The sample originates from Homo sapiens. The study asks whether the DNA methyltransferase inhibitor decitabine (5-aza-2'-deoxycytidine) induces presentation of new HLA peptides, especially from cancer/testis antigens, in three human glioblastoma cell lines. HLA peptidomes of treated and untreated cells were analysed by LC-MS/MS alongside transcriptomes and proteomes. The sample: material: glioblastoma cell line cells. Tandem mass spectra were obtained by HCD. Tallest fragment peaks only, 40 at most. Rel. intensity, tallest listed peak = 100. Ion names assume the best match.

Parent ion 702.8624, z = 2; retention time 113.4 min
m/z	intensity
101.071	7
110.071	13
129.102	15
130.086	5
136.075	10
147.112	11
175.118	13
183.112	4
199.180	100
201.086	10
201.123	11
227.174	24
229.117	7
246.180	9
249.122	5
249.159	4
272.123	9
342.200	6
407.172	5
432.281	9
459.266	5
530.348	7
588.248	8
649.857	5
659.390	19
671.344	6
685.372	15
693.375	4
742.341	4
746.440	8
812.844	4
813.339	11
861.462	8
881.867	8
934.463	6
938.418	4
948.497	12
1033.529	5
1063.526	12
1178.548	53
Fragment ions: 147.112 [y1 +K], 246.180 [y2 +V], 432.281 [y4 +SV], 746.440 [y7 +SNL], 861.462 [y8 +D], 948.497 [y9 +S], 1063.526 [y10 +D], 1178.548 [y11 +D], 227.174 [b2 +IL], 342.200 [b3 +D], 129.102 [y1-H2O], 130.086 [y1-NH3], 199.180 [a2], 183.112 [int(LS-H2O)], 201.123 [int(LS)], 229.117 [int(LD)]
Peptide call: ILDDSDSNLSVVK (confidence 0.50); else IIDDSDSNLSVVK (confidence 0.50)
Mass alone cannot separate the I and L versions.